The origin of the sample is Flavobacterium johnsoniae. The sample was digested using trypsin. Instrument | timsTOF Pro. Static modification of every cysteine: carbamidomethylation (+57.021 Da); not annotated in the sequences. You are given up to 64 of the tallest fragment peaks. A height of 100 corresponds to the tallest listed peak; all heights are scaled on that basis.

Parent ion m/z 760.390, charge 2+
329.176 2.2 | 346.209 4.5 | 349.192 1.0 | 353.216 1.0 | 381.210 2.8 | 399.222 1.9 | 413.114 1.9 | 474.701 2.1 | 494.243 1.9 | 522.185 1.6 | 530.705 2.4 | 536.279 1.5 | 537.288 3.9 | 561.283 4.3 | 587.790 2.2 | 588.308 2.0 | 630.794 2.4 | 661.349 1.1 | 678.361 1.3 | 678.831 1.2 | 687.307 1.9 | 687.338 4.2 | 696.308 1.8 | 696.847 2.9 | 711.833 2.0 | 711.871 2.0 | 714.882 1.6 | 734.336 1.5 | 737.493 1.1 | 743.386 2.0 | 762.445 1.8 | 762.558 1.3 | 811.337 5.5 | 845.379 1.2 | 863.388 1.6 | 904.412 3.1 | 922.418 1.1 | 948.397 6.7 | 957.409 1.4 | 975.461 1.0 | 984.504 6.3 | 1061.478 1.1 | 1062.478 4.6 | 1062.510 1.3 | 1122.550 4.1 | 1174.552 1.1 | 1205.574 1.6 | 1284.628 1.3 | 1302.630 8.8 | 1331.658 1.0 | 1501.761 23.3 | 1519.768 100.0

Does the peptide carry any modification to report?
None.

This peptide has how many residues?
The peptide is 13 residues long.

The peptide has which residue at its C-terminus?
K = lysine.

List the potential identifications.
PTTVHCDHLIQAK (prob. 99%)

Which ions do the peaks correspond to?
346.209 (y3), 984.504 (y8), 561.283 (y9^2), 661.349 (y11^2), 711.871 (y12^2), 399.222 (b4), 536.279 (b5), 696.308 (b6), 811.337 (b7), 948.397 (b8), 474.701 (b8^2), 1061.478 (b9), 1174.552 (b10), 587.790 (b10^2), 1302.630 (b11), 687.338 (b12^2), 329.176 (y3-NH3), 381.210 (b4-H2O), 1284.628 (b11-H2O), 678.831 (b12-NH3^2), 1519.768 (precursor)

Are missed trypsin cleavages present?
Zero.

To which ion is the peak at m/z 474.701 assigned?
You are looking at b8^2 at m/z 474.701, which corresponds to the first 8 residues (PTTVHCDH), charge 2+.